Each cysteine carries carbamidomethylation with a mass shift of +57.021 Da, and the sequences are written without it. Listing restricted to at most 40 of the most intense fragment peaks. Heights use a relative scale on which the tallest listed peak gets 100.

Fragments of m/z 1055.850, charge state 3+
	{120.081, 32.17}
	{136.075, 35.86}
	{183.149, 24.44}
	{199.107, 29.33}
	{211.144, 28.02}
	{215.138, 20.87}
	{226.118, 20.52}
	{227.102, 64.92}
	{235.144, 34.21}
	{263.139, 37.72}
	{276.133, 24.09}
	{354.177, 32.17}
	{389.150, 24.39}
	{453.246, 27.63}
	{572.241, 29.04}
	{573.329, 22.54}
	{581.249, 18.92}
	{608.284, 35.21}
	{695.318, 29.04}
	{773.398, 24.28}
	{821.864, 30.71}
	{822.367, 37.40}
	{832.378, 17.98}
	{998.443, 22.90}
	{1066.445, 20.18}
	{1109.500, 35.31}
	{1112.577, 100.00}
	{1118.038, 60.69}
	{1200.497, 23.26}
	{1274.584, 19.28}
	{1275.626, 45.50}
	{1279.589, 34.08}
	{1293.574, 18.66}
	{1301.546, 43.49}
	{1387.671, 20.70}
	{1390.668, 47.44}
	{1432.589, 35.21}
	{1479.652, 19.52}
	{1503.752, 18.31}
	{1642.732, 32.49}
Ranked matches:
  QRDTEMGQQSLLFQIDYPEIAEGIMPR (90%)
Modified residues: none
Chemical formula: C137H217N37O45S2
Monoisotopic mass: 3164.5271 Da
Matched intensity: 27%
Bond coverage: 7 of 26
Protein's organism: Mus musculus
Order not shown by the fragments: Q1-S10, F13-Q14, D16-Y17, P18-I20, A21-R27
Fragment ions:
- imm F, 120.081
- imm Y, 136.075
- b10-H2O++, 572.241
- b10++, 581.249
- y7, 773.398
- y10, 1112.577
- b11, 1274.584
- b12, 1387.671
- y12, 1390.668
- y13, 1503.752

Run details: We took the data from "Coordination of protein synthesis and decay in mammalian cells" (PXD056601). The biological source of the sample is Mus musculus. Digestion was done with trypsin. Spectra were acquired by HCD fragmentation; the instrument was Orbitrap Exploris 480.